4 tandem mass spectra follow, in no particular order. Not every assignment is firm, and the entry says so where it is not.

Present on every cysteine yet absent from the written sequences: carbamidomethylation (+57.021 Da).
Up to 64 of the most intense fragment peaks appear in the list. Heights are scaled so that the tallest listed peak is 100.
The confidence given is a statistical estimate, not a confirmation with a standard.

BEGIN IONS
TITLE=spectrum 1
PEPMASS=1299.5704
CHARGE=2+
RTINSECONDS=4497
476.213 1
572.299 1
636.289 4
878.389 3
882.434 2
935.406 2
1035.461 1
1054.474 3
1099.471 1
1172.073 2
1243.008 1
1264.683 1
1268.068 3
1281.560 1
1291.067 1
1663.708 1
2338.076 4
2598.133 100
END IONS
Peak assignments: 1663.708 = y14, 1243.008 = y22^2, 476.213 = b4, 878.389 = b8, 935.406 = b9, 1291.067 = parent-NH3^2, 2598.133 = parent
Proposed sequence: IM(ox)QSSSEVGYDAM(diox)LGDFVNMVEK, very low, 20% / IM(ox)QSSSEVGYDAMLGDFVNM(diox)VEK, very low, 15%
Positional isomers that this scan does not fully resolve.

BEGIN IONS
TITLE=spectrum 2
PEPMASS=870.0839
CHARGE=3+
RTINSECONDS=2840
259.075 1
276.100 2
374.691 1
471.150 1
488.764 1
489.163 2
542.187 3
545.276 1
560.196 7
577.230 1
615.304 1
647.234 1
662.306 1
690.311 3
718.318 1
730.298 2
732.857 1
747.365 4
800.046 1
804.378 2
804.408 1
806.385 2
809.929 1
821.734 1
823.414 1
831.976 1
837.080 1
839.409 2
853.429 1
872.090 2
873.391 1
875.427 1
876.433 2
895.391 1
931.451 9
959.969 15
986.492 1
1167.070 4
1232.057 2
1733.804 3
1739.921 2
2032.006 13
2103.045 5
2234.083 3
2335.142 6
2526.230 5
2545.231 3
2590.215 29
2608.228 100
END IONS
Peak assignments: 839.409 = y15^2, 931.451 = y17^2, 959.969 = y18^2, 2032.006 = y19, 2103.045 = y20, 1167.070 = y22^2, 276.100 = b2, 577.230 = b5, 690.311 = b6, 259.075 = b2-NH3, 489.163 = b4-NH3, 560.196 = b5-NH3, 730.298 = b7-NH3, 2608.228 = parent
Proposed sequence: QM(ox)TEALGPSTIRDM(diox)AVAGPEMQVK, very low, 20% / QM(ox)TEALGPSTIRDMAVAGPEM(diox)QVK, very low, 15%
Positional isomers that this scan does not fully resolve.

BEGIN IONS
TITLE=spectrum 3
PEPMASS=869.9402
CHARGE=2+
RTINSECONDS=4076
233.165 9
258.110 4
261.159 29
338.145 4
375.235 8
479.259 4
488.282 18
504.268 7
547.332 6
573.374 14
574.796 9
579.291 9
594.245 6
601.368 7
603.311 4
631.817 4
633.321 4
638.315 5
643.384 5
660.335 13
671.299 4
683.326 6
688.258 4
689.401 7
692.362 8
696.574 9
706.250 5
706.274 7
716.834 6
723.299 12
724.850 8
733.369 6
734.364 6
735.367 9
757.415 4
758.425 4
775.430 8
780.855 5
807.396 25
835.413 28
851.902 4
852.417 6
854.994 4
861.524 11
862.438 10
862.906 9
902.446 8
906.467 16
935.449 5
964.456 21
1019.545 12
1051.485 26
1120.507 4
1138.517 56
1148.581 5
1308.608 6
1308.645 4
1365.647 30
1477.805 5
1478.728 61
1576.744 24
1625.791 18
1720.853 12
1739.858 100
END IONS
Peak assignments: 375.235 = y3, 504.268 = y4, 633.321 = y5, 734.364 = y6, 835.413 = y7, 964.456 = y8, 1051.485 = y9, 1138.517 = y10, 1365.647 = y13, 683.326 = y13^2, 1478.728 = y14, 1625.791 = y15, 261.159 = b2, 488.282 = b5, 601.368 = b6, 775.430 = b8, 1120.507 = y10-H2O, 757.415 = b8-H2O, 233.165 = a2, 573.374 = a6
Proposed sequence: LFIGGLSSETTEESLR, moderate, 75%

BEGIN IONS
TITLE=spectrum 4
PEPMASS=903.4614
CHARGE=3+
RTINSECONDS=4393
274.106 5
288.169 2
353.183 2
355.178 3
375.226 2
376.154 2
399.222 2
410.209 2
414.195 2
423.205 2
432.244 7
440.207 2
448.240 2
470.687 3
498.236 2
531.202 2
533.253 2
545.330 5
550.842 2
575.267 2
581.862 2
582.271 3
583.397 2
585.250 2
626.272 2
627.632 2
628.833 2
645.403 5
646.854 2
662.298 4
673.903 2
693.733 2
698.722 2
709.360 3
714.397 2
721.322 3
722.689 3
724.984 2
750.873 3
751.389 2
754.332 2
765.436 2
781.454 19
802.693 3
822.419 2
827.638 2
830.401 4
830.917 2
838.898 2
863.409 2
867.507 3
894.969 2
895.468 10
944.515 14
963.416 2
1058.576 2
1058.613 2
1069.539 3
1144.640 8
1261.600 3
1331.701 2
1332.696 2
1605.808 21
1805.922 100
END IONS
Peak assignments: 375.226 = y3, 432.244 = y4, 545.330 = y5, 781.454 = y7, 944.515 = y8, 1144.640 = y10, 709.360 = y13^2, 1605.808 = y15, 1805.922 = y17, 628.833 = y11-NH3^2, 751.389 = y14-NH3^2, 399.222 = int LGLD
Proposed sequence: M(ox)ADQRQRSLSTSGESLYHVLGLDK with an M+1 precursor, high, 85%

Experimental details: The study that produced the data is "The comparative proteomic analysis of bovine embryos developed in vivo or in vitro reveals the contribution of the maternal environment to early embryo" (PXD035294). Sample source (organism): Bos taurus. The study compares the proteome of bovine embryos developed in vivo (recovered from superovulated, inseminated donors) with embryos produced in vitro, to assess the maternal contribution to early development. Pools of 4 grade-1 embryos at five stages (4-6 cell, 8-12 cell, morula, compact morula, blastocyst) were analysed by label-free quantitative nanoLC-MS/MS, with 3-4 pools per origin and stage. Digested with trypsin. Acquired on timsTOF.